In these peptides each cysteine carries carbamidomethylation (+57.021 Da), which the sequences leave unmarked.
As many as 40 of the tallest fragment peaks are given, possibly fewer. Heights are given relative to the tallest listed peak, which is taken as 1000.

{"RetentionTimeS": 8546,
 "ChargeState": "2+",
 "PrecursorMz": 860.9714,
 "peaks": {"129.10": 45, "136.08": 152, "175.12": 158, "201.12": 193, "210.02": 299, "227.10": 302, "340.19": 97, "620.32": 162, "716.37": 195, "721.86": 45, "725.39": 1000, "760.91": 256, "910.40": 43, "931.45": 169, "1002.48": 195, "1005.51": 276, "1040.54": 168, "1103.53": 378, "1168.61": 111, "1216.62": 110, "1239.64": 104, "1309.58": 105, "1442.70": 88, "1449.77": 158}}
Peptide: SLAPIAQAQHELSISR (90%)
Mods: none | Formula: C74H125N23O24 | Cleavages seen: 6 of 15 | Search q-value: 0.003 | Protein: Activator of Hsp90 ATPase homologue 1/2-like C-terminal domain-containing protein (PP_4554, Q88EB2) | Protein's organism: Pseudomonas putida | Precursor neutral mass: 1719.928 Da
Labelled peaks: y1 at 175.12 | b2 at 201.12 | y11++ at 620.32 | y13++ at 725.39 | y14++ at 760.91 | y9 at 1040.54 | y10 at 1168.61 | y11 at 1239.64 | y13 at 1449.77

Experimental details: The sample was obtained from Pseudomonas putida KT2440. Sample details: strain: PaW85 (KT2440 isogenic); material: whole cells; genotype: wild type; medium: M9 glucose + casamino acids; time: mid-log phase. Protease: trypsin. Measured on LTQ Orbitrap XL.